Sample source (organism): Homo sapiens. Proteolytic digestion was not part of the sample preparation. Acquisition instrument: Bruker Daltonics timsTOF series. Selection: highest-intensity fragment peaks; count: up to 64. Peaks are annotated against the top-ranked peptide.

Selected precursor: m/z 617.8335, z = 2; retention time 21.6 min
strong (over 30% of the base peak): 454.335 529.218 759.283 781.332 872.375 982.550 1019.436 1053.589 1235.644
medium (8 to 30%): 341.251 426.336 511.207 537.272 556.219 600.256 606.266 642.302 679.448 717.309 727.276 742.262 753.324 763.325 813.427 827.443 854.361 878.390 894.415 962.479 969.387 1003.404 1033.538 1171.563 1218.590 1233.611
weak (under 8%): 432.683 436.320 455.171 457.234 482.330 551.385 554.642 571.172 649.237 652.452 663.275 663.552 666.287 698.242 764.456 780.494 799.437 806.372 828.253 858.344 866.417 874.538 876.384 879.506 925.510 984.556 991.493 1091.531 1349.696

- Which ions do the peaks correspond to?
  b10 = 1053.589, y7 = 781.332, b9 = 982.550, b4 = 454.335, PQTSD internal = 529.218, b6 = 679.448, PQTSDA internal = 600.256, y7-H2O = 763.325, y8 = 894.415, a4 = 426.336, b3 = 341.251, y5 = 556.219, b5 = 551.385, y4 = 455.171, b7 = 780.494, b4-H2O = 436.320

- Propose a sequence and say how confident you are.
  {"KVILPQTSDAY": "99%"}

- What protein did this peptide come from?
  Adhesion G-protein coupled receptor G6 (ADGRG6, Q86SQ4), residues 157 to 167.

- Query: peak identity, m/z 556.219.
  The identity of the m/z 556.219 peak is y5: the last 5 residues (TSDAY), charge 1+.

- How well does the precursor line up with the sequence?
  m/z (calc) = 617.8375; error = -6.5 ppm.